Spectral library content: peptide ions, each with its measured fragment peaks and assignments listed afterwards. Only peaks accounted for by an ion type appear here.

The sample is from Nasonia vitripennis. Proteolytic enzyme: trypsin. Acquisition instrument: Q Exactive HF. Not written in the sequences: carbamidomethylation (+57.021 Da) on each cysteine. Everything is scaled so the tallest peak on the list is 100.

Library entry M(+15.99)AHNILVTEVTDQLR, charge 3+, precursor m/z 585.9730
173.128	8	int VT-CO
175.119	25	y1
183.112	10	int VT-H2O
185.165	14	int LV-CO
201.123	18	int VT
203.102	12	int TE-CO
213.087	4	int TE-H2O
213.158	9	int LV
231.097	23	int TE
288.201	9	y2
292.136	8	b5++
348.676	7	b6++
356.139	4	b3
399.233	4	y3-NH3
416.261	29	y3
439.730	11	b8-H2O++
448.735	8	b8++
470.179	11	b4
504.252	4	b9-H2O++
531.290	28	y4
555.266	9	a5
583.264	48	b5
632.336	100	y5
696.351	53	b6
731.405	64	y6
795.420	30	b7
842.428	9	y7-H2O
860.445	31	y7
878.450	16	b8-H2O
961.495	42	y8
1007.489	6	b9-H2O
1025.502	12	b9
1060.547	9	y9
Estimated confidence: near certain, 99%

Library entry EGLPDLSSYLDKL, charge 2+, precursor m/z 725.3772
132.102	4	y1
136.076	2	Y immonium
159.076	2	a2
169.060	21	b2-H2O
185.091	11	int PD-CO
187.071	77	b2
213.086	56	int PD
243.170	2	y2-NH3
244.129	16	int DK
251.104	2	int SY
260.196	18	y2
272.161	7	a3
282.145	5	b3-H2O
300.154	12	b3
320.123	4	int SSY-H2O
326.170	20	int LPD
338.134	4	int SSY
357.211	4	y3-H2O
375.223	16	y3
392.182	4	int YLD
413.201	11	int PDLS
451.217	4	int LSSY
479.213	1	int SYLD
488.308	10	y4
494.223	13	b5-H2O
500.234	3	int PDLSS
566.796	8	y10-H2O++
575.802	62	y10++
607.306	6	b6-H2O
632.343	2	y11++
651.370	10	y5
663.300	8	int PDLSSY
694.339	4	b7-H2O
738.399	20	y6
807.423	5	y7-H2O
825.433	36	y7
938.517	29	y8
1036.519	2	y9-NH3
1053.545	25	y9
1132.585	4	y10-H2O
1150.596	100	y10
Estimated confidence: near certain, 99%

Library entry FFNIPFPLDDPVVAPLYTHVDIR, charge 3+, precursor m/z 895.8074
200.139	20	int NI-CO
211.144	8	int IP
217.133	14	int PF-CO
228.134	5	int NI
245.128	15	int PF
262.118	12	int FN
267.149	33	a2
288.203	44	y2
295.144	44	b2
326.171	16	int PLD
409.186	100	b3
441.197	54	int PLDD
494.275	21	a4
522.270	11	b4
557.305	7	y9++
570.288	9	int PFPLD
637.321	10	int PLDDPV
639.358	9	y5
685.318	23	int PFPLDD
740.411	19	y6
903.472	9	y7
960.515	27	y17++
1082.573	16	y19++
1083.076	25	y19++ M+1
1113.604	79	y9
1184.641	47	y10
1283.710	21	y11
1479.833	53	y13
1594.861	12	y14
1709.879	7	y15
Estimated confidence: near certain, 99%

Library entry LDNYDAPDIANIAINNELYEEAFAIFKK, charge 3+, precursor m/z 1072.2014
228.134	14	int NI
229.117	39	b2
230.077	22	int DN
250.118	32	int NY-CO
275.206	14	y2
278.113	31	int NY
299.171	19	int IAN
326.170	23	int PDI
343.160	80	b3
370.207	14	int ANIA
393.140	36	int DNY
397.209	20	int APDI
422.275	48	y3
478.227	36	a4
506.221	15	b4
508.167	14	int DNYD
511.250	44	int PDIAN
535.359	25	y4
604.219	16	b5-NH3
606.402	26	y5
621.248	25	b5
624.335	48	int PDIANI
675.261	35	b6-NH3
692.285	31	b6
753.470	21	y6
824.513	18	y7
953.555	24	y8
1064.052	17	y18++
1082.587	37	y9
1099.582	28	y19++
1245.647	62	y10
1253.646	29	y22-NH3++
1262.161	99	y22++
1297.681	32	y23++
1355.182	15	y24++
1355.694	36	y24++ M+1
1358.739	41	y11
1487.777	23	y12
1601.807	33	y13
1698.830	18	y14-NH3
1715.865	100	y14
1828.950	55	y15
1882.958	13	y16-NH3
1899.998	89	y16
2013.052	17	y17
2127.128	13	y18
Estimated confidence: near certain, 99%